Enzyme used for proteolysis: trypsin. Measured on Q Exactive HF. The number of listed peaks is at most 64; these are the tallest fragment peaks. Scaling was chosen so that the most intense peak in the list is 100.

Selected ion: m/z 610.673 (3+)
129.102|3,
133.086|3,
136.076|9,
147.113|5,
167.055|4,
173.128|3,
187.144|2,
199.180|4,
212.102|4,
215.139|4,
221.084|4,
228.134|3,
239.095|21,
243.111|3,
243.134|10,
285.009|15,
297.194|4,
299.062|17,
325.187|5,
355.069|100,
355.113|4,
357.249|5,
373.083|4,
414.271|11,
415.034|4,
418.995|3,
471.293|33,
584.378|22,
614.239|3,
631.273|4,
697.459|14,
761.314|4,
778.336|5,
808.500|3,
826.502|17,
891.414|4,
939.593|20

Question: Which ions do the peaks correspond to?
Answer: 147.113 is y1 +K; 357.249 is y3 +PL; 414.271 is y4 +G; 471.293 is y5 +G; 584.378 is y6 +I; 697.459 is y7 +L; 826.502 is y8 +E; 939.593 is y9 +L; 631.273 is b6; 778.336 is b7 +F; 891.414 is b8 +L; 129.102 is y1-H2O; 808.500 is y8-H2O; 614.239 is b6-NH3; 761.314 is b7-NH3; 212.102 is internal GGP; 228.134 is internal IGG; 325.187 is internal IGGP

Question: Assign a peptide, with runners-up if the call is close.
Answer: VSSDNQFLLELIGGPLK (0.99)

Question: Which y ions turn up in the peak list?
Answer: y1, y3, y4, y5, y6, y7, y8 and y9.

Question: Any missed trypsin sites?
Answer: It has none.